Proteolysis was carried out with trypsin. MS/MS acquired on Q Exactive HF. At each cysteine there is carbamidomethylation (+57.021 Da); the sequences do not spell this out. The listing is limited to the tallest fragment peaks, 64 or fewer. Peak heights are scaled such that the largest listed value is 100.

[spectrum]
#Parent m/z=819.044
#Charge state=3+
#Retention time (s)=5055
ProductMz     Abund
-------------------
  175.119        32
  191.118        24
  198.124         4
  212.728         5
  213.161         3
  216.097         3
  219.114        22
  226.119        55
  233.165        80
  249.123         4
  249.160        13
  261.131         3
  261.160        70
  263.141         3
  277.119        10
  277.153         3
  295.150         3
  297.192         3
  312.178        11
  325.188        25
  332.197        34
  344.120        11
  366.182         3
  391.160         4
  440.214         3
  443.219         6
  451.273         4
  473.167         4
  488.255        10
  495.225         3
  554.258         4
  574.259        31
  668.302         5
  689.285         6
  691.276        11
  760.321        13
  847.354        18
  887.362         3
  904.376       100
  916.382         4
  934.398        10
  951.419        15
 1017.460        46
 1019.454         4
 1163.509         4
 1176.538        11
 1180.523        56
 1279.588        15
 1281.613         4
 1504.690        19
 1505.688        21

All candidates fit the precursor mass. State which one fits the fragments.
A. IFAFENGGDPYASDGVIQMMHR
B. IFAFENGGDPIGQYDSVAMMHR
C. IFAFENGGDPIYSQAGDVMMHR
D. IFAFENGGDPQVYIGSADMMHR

Best fit: D
How many b and y ions does each candidate match? 8 for A, 8 for B, 8 for C and 16 for D.

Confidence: 99%
What each peak is:
* 175.119 = y1
* 191.118 = internal FA-CO
* 198.124 = internal PQ-CO
* 216.097 = internal GSA
* 219.114 = internal FA
* 226.119 = internal PQ
* 233.165 = a2
* 249.123 = internal FE-CO
* 249.160 = internal YI-CO
* 261.160 = b2
* 263.141 = internal VY
* 277.119 = internal FE
* 277.153 = internal YI
* 295.150 = y2-NH3
* 312.178 = y2
* 325.188 = internal PQV
* 332.197 = b3
* 344.120 = internal NGGD
* 366.182 = internal FAF
* 391.160 = internal FEN
* 440.214 = internal DPQV
* 443.219 = y3
* 495.225 = internal FAFE
* 574.259 = y4
* 689.285 = y5
* 760.321 = y6
* 847.354 = y7
* 904.376 = y8
* 934.398 = b9-NH3
* 951.419 = b9
* 1017.460 = y9
* 1176.538 = b11
* 1180.523 = y10
* 1279.588 = y11
* 1504.690 = y13
* 1505.688 = y13 isotope